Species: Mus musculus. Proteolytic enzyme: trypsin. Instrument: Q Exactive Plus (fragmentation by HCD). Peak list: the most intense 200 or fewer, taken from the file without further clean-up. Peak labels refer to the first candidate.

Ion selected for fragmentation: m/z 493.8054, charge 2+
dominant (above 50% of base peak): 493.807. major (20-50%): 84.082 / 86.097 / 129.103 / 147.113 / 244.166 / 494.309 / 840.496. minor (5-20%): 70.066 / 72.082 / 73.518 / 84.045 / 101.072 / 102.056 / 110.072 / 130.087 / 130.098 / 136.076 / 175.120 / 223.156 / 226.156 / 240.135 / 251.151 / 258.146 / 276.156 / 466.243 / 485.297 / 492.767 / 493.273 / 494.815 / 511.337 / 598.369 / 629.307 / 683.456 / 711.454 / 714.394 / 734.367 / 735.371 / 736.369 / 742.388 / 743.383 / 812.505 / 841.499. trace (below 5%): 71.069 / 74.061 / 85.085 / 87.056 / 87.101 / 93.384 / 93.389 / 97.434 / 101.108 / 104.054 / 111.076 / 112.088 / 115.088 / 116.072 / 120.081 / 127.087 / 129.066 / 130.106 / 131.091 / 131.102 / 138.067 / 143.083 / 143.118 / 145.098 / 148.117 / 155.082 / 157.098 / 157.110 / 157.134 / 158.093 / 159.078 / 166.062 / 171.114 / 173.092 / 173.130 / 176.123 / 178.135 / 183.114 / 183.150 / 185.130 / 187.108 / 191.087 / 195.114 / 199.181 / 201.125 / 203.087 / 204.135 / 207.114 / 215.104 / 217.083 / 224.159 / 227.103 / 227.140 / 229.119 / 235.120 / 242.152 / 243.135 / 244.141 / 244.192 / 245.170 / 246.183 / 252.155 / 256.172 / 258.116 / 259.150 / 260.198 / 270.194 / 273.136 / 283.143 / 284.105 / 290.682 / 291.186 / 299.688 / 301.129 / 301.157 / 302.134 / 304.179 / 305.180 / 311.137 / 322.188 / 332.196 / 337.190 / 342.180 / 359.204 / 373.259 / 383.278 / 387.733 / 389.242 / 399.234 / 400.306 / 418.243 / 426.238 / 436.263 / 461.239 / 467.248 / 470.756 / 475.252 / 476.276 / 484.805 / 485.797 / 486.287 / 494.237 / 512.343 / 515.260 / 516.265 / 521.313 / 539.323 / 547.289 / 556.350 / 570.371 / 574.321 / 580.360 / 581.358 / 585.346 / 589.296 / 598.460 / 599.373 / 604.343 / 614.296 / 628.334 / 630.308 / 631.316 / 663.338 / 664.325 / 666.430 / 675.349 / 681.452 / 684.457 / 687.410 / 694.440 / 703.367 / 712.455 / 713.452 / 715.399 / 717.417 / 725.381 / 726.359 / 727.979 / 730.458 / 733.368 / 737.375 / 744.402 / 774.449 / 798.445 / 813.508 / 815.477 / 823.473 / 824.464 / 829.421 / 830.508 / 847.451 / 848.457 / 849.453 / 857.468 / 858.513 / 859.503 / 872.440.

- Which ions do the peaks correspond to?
  147.113 y1 +K, 276.156 y2 +E, 389.242 y3 +L, 476.276 y4 +S, 717.417 y6 +LQ, 830.508 y7 +I, 270.194 b2 +RI, 383.278 b3 +L, 511.337 b4 +Q, 256.172 b4^2, 598.369 b5 +S, 299.688 b5^2, 711.454 b6 +L, 840.496 b7 +E, 129.103 y1-H2O, 130.087 y1-NH3, 258.146 y2-H2O, 580.360 b5-H2O, 290.682 b5-H2O^2, 823.473 b7-NH3, 570.371 a5, 683.456 a6, 812.505 a7, 493.807 precursor^2, 84.045 immonium E-H2O, 84.082 immonium K-NH3, 86.097 immonium L/I, 101.072 immonium Q, 101.108 immonium K, 102.056 immonium E, 112.088 immonium R-NH3, 85.085 immonium K-NH3 13C, 87.101 immonium L/I 13C, 130.106 y1-H2O 13C, 131.091 y1-NH3 13C, 148.117 y1 13C, 259.150 y2-H2O 13C, 291.186 b5-H2O^2 13C, 494.309 precursor^2 13C, 512.343 b4 13C, 599.373 b5 13C, 684.457 a6 13C, 712.455 b6 13C, 713.452 b6 13C2, 813.508 a7 13C, 841.499 b7 13C

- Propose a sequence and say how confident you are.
  RILQSLEK
Certainty: 99%